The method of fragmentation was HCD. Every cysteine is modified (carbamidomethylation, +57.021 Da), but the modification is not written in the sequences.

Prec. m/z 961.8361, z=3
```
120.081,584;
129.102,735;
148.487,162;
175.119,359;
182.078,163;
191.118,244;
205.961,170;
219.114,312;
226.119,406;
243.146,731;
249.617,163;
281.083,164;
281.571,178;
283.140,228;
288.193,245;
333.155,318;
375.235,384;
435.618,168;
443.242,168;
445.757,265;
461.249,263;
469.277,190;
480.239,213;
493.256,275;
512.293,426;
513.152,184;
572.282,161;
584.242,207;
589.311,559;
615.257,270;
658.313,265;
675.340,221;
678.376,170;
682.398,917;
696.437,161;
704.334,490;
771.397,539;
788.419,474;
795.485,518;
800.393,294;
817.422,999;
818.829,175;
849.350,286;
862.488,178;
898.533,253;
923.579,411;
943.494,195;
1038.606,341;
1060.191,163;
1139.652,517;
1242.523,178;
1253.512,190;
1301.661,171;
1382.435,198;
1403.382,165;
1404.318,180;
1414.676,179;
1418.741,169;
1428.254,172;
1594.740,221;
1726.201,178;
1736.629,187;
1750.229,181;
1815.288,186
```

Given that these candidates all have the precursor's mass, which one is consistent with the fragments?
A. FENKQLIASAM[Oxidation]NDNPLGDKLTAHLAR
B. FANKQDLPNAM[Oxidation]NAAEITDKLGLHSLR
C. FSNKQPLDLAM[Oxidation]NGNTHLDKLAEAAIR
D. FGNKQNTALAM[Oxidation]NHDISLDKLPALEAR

Choice B (FANKQDLPNAM[Oxidation]NAAEITDKLGLHSLR). b and y ions matched in the spectrum: 1 for A, 14 for B, 1 for C and 1 for D.

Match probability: 99%
Fragment annotation: 120.081 = immonium F | 175.119 = y(1) | 191.118 = a(2) | 219.114 = b(2) | 243.146 = int NK | 283.140 = int PNA | 333.155 = b(3) | 375.235 = y(3) | 443.242 = b(4)-H2O | 461.249 = b(4) | 512.293 = y(4) | 572.282 = b(5)-NH3 | 589.311 = b(5) | 615.257 = int PNAM[Oxidation]NA | 682.398 = y(6) | 704.334 = b(6) | 795.485 = y(7) | 800.393 = b(7)-NH3 | 817.422 = b(7) | 923.579 = y(8) | 1038.606 = y(9) | 1139.652 = y(10)